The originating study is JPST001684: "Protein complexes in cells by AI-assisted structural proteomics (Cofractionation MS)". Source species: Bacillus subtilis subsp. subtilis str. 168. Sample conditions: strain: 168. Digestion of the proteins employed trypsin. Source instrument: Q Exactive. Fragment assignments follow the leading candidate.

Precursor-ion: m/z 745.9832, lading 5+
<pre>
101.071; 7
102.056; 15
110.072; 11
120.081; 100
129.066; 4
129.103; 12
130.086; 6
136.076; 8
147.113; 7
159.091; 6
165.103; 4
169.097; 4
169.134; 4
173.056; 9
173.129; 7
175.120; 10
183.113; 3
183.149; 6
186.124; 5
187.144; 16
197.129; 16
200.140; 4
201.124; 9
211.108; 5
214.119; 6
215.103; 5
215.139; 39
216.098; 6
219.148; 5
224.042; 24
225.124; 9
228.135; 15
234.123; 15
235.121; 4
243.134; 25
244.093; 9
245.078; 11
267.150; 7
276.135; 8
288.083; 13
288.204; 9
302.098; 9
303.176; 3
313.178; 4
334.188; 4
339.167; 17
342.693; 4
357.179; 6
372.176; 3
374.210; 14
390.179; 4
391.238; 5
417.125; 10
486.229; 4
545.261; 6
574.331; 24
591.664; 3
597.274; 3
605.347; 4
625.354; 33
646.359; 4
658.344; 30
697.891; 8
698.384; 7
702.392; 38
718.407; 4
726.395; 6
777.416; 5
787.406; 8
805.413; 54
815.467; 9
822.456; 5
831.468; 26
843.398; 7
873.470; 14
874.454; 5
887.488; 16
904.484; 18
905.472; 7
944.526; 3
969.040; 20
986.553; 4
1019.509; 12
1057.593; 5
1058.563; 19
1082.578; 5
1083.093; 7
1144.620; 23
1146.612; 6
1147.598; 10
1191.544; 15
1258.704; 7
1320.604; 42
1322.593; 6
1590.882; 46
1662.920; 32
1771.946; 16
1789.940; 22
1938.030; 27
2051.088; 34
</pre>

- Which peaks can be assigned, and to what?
  147.113 y1, 391.238 y3, 625.354 y5, 313.178 y5(2+), 726.395 y6, 873.470 y7, 986.553 y8, 1057.593 y9, 1144.620 y10, 697.891 y12(2+), 1590.882 y14, 831.468 y15(2+), 969.040 y17(2+), 646.359 y17(3+), 2051.088 y18, 1082.578 y19(2+), 186.124 b2, 545.261 b5, 658.344 b6, 805.413 b7, 904.484 b8, 1019.509 b9, 1191.544 b11, 1320.604 b12, 129.103 y1-H2O, 130.086 y1-NH3, 374.210 y3-NH3, 822.456 y15-H2O(2+), 1771.946 y16-H2O, 169.097 b2-NH3, 787.406 b7-H2O, 777.416 a7, 169.134 internal-PV-CO, 173.056 internal-DG, 173.129 internal-LS-CO, 183.113 internal-LS-H2O, 197.129 internal-PV, 200.140 internal-LN-CO, 201.124 internal-LS, 215.103 internal-VD, 215.139 internal-EL-CO, 225.124 internal-EL-H2O, 228.135 internal-LN, 235.121 internal-PH, 243.134 internal-EL, 245.078 internal-DE, 276.135 internal-FQ, 288.083 internal-DGD, 302.098 internal-GDE, 334.188 internal-PVH, 339.167 internal-ELN-H2O, 357.179 internal-ELN, 372.176 internal-EEL, 390.179 internal-NFQ, 417.125 internal-DGDE, 605.347 internal-PVHLSA, 101.071 Imm-Q, 102.056 Imm-E, 110.072 Imm-H, 120.081 Imm-F

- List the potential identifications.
  KGTEELFVDGDEIELNFQAPVHLSALFTPHLMK
P(correct): 99%

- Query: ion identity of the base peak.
  At m/z 120.081: Imm-F, corresponding to the immonium ion of phenylalanine.

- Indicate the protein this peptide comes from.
  Uncharacterized oxidoreductase DltE (dltE, P39577), residues 96 to 128.